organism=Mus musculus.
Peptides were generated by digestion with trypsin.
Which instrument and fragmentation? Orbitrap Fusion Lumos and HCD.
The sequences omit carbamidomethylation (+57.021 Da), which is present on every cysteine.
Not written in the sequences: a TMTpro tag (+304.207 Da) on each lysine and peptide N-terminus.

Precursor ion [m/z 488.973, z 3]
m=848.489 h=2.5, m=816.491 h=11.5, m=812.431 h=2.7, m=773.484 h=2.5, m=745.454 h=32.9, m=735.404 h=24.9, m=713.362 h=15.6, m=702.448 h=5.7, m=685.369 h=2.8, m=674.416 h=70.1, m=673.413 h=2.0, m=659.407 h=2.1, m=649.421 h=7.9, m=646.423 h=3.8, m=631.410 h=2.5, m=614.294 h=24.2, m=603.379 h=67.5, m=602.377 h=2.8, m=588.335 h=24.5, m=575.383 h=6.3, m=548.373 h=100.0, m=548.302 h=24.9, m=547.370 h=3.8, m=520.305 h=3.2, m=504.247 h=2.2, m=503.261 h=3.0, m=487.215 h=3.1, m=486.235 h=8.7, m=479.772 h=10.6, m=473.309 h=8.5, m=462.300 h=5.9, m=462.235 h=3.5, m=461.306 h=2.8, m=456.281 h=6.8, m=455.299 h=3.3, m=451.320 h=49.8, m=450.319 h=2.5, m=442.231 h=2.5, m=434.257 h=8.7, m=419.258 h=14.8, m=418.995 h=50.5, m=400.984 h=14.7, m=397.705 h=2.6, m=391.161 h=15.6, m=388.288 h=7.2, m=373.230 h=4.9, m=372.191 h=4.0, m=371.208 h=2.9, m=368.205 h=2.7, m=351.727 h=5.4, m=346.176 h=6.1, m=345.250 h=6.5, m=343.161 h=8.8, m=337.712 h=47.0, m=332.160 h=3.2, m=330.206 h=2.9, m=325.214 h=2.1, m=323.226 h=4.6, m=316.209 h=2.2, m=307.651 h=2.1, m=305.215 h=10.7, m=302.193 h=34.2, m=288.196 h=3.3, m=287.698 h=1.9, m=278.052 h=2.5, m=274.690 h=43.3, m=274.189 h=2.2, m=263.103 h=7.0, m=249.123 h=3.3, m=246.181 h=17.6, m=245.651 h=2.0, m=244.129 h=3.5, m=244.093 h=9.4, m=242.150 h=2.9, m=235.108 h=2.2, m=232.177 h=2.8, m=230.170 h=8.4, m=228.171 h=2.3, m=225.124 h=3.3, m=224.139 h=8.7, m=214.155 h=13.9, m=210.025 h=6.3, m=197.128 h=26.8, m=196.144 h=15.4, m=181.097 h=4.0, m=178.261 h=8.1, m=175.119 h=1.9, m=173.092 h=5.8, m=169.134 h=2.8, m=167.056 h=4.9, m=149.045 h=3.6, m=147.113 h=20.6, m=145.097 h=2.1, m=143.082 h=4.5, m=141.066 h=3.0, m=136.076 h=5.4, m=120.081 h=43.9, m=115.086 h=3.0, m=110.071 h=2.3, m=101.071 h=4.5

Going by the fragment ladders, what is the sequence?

The precursor is at m/z 488.973, its charge is 3+, and its neutral mass is 1463.897 Da.

From the C-terminus, the y series, with water plus one proton (19.018) as its origin:
y1 451.320: +432.302 = K(+304.21)
y2 548.373: +97.053 = P
y3 649.421: +101.048 = T
From the final y ion to the full peptide (MH+): 815.48 = a gap of unknown composition

Start at 1.007 (a proton) and follow the b series from the N-terminus:
b1 419.258: +418.251 = N with the terminal +304.21
b3 603.379: +184.121 = a mass that would fit A + L/I
b4 674.416: +71.037 = A
b5 745.454: +71.038 = A
b6 816.491: +71.037 = A
Difference between MH+ less water and the last b ion: 630.40 = a gap of unknown composition

So far the sequence reads N(184.121 Da)AAATPK, with masses in place of the unread parts.

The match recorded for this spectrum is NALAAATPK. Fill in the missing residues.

184.121: AL, 184.121 by calculation
Total: 1463.896 Da calculated, 1463.897 Da from the precursor.

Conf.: secure, 99%
Assigned peaks:
451.32: y1+
548.37: y2+
274.69: y2++
649.42: y3+
325.21: y3++
419.26: b1+
603.38: b3+
674.42: b4+
745.45: b5+
816.49: b6+
631.41: y3-H2O+
316.21: y3-H2O++
702.45: y4-H2O+
351.73: y4-H2O++
773.48: y5-H2O+
462.30: a2+
575.38: a3+
646.42: a4+
244.13: internal-AAT
305.22: tag ion